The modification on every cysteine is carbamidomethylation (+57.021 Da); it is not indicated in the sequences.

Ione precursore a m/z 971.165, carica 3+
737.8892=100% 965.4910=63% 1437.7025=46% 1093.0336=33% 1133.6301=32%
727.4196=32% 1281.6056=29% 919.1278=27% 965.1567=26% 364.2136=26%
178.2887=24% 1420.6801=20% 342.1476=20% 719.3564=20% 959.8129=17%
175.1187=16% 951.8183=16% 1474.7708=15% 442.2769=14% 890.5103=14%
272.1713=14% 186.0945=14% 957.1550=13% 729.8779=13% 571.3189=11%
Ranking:
#1 NPPQSLKELVESDQNWRVIYQDPR: 60%
#2 something else: 40%
Precursor neutral mass: 2910.473 Da
Peak labels: [(175.1187, "y1"), (272.1713, "y2"), (719.3564, "b13^2"), (737.8892, "y11^2"), (965.1567, "prec-H2O^3"), (965.4910, "prec-NH3^3"), (1420.6801, "b13-NH3"), (1437.7025, "b13"), (1474.7708, "y11")]

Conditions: In terms of species, the sample is from Escherichia coli. Recorded for this sample: run type: fraction series; strain: K12; material: affinity pull-down eluate from cell lysate; genotype: SPA-tagged yacL; treatment: anti-FLAG pull-down, bait YacL; extract: sulfo-SDA crosslinked tryptic peptides, peptide size exclusion fraction; fraction: SEC fraction 07. For digestion, trypsin was used. Recorded on Orbitrap Fusion Lumos.